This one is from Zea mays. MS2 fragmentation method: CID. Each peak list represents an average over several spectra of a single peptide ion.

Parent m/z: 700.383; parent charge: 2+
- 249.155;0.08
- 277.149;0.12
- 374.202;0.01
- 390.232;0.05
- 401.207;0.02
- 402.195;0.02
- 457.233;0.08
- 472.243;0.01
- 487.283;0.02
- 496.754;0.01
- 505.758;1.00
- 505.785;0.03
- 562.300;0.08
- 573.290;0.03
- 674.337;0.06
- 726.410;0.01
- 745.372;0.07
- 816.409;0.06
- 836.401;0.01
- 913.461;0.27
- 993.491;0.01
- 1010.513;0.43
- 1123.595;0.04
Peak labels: 401.207 (y3), 472.243 (y4), 573.290 (y5), 674.337 (y6), 745.372 (y7), 816.409 (y8), 913.461 (y9), 457.233 (y9^2+), 1010.513 (y10), 505.758 (y10^2+), 1123.595 (y11), 562.300 (y11^2+), 277.149 (b2), 390.232 (b3), 487.283 (b4), 726.410 (b7), 993.491 (y10-NH3), 496.754 (y10-H2O^2+), 249.155 (a2), 374.202 (int(YLP))
Proposed peptide: LYLPPAATTAPER (very high)
Modifications: none; Formula: C64H102N16O19; Monoisotopic mass: 1398.7507 Da; Bond coverage: 9 of 12; Order not shown by the fragments: L1-Y2, P11-R13